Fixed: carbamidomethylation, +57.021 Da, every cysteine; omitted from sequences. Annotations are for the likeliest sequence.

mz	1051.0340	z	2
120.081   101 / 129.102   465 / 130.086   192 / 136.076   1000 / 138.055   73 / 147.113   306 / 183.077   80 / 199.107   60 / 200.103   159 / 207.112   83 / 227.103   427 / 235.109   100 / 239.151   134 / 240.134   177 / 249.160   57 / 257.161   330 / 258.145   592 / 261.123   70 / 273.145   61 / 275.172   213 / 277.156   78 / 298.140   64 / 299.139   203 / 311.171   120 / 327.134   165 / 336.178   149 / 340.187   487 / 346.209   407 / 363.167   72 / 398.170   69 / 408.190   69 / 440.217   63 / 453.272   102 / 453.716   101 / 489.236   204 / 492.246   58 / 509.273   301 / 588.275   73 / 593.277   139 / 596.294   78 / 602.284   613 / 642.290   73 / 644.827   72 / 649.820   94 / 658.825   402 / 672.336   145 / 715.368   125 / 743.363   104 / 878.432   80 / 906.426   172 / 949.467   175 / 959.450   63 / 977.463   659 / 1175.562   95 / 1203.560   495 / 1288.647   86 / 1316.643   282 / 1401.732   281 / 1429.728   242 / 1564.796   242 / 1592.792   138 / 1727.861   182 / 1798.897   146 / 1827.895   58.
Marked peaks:
y1 +K 147.113
y2 +Q 275.172
y3 +A 346.209
y4 +Y 509.273
y5 +Y 672.336
b2 +(ac)-RH 336.178
b4 +PY 596.294
b5 +F 743.363
b6 +Y 906.426
b7 +A 977.463
b9 +PE 1203.560
b9^2 602.284
b10 +L 1316.643
b10^2 658.825
b11 +L 1429.728
b11^2 715.368
b12 +Y 1592.792
b13^2 +Y 878.432
y1-18 129.102
y1-17 130.086
y2-18 257.161
y2-17 258.145
y4-17 492.246
b7-18 959.450
b9-18^2 593.277
b10-18^2 649.820
a7 949.467
a9 1175.562
a10 1288.647
a11 1401.732
a12 1564.796
int(PE-28) 199.107
int(AQ) 200.103
int(YA-28) 207.112
int(PE) 227.103
int(YA) 235.109
int(LY-28) 249.160
int(PY) 261.123
int(LY) 277.156
int(APE) 298.140
int(YY-28) 299.139
int(YY) 327.134
int(PEL) 340.187
int(YAQ) 363.167
int(YYA) 398.170
int(PYF) 408.190
int(LYY) 440.217
int(PELL) 453.272
int(PYFYA) 642.290
F immonium 120.081
Y immonium 136.076
ID: (ac)-RHPYFYAPELLYYAQK
How sure: very low, 35%
Runners-up: none close

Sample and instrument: The digesting enzyme was trypsin. Run on Q Exactive, fragmented with HCD.